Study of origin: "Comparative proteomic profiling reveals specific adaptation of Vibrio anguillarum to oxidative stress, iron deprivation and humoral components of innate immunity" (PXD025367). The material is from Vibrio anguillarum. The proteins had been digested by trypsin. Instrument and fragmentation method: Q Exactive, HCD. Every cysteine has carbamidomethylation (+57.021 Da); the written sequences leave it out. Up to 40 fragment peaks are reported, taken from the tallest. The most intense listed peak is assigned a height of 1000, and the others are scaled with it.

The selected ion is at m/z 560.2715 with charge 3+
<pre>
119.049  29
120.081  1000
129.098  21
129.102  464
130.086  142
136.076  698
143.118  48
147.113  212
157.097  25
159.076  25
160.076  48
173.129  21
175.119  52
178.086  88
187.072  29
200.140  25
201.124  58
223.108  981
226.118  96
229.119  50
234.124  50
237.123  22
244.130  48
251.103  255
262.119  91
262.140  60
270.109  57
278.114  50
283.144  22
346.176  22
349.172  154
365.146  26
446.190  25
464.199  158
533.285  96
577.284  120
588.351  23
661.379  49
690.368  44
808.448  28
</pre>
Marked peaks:
ion	m/z
y1 +K	147.113
y2 +D	262.140
y3 +S	349.172
y4 +D	464.199
y5 +L	577.284
y6 +L	690.368
b2 +SY	251.103
y1-H2O	129.102
y1-NH3	130.086
y2-H2O	244.130
y4-H2O	446.190
b3-H2O	346.176
a2	223.108
internal IS-CO	173.129
internal IS	201.124
internal LD	229.119
internal NF-CO	234.124
internal NF	262.119
internal YN	278.114
internal SYN	365.146
imm. F	120.081
imm. Y	136.076
Match: SYISYNFNLLDSDK (99%)
Mods: none
Formula: C76H111N17O26
Theoretical neutral mass: 1677.7886 Da
Error: +2.4 ppm
Intensity explained: 86%
Bond coverage: 7 of 13
Order not fixed by the main ion series: S1-Y2, I3-N8